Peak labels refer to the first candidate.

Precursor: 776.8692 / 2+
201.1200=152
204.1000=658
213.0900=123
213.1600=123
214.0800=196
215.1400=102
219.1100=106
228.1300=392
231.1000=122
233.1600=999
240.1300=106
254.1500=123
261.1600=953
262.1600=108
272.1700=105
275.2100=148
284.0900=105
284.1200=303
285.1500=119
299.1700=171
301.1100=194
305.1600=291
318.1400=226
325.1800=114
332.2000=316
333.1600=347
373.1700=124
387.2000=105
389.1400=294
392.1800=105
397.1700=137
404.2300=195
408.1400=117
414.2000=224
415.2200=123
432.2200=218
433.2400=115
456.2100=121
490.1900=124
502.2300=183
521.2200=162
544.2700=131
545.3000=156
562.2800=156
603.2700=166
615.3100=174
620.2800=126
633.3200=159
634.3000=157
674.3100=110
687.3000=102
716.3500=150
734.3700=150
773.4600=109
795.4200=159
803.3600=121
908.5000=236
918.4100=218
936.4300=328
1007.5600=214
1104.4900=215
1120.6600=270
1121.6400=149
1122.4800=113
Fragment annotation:
204.1000: y2
261.1600: b2
299.1700: int(LNA)
301.1100: y3-17
318.1400: y3
332.2000: b3
373.1700: int(ATEA)
414.2000: y4-17
433.2400: b4
490.1900: int(TSDW)
502.2300: int(SDWL)
544.2700: b5-18
562.2800: b5
615.3100: b6-18
633.3200: b6
716.3500: b7-18
734.3700: b7
918.4100: b9-18
936.4300: b9
1104.4900: b10-18
Leading candidate: LFATEATSDWLNAN (0.99)
PTMs: none
Chemical formula: C69H101N17O24
Calculated mass: 1551.7205 Da
Error: +2.1 ppm
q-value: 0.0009
From protein: Carbamoyl-phosphate synthase [ammonia], mitochondrial (Cps1, P07756)
Protein positions: 1388-1401
Taxon: Rattus norvegicus
Precursor neutral mass: 1551.724 Da
Termini: one end was not made by the enzyme
Order not fixed by the main ion series: L1-F2, S8-D9, W10-L11, A13-N14

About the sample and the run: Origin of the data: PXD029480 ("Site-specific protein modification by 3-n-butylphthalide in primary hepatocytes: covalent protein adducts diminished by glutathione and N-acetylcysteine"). The origin of the sample is Rattus norvegicus. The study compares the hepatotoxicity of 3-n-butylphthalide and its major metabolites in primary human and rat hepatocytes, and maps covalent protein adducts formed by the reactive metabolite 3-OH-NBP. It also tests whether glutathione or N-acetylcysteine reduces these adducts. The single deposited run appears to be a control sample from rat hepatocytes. The enzyme used for digestion was trypsin. The mass spectrometer was Q Exactive HF-X.